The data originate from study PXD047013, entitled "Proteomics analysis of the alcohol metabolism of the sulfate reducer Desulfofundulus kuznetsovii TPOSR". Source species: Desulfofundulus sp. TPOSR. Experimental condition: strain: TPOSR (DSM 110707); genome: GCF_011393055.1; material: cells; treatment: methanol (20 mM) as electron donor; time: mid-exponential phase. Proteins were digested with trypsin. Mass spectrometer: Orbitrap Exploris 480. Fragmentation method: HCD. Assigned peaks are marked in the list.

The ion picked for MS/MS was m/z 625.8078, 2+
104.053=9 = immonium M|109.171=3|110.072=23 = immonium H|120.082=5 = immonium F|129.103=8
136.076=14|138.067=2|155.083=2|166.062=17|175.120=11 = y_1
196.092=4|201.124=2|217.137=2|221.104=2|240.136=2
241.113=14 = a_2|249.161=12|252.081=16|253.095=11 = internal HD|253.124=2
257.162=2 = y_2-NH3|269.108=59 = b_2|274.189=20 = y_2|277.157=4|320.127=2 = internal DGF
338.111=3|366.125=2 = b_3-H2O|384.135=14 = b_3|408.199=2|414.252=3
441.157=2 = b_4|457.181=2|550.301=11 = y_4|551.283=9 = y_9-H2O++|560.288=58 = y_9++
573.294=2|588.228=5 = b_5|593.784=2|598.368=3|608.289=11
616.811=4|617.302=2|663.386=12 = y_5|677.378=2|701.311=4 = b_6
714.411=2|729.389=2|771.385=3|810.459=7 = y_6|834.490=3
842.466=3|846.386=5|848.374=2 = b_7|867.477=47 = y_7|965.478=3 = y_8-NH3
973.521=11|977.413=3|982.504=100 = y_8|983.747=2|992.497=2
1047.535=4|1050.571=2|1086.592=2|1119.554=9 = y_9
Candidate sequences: {"MHDGFLFEVR": "50%", "MHDGFIFEVR": "50%"}
The sequence fits with Ile and with Leu.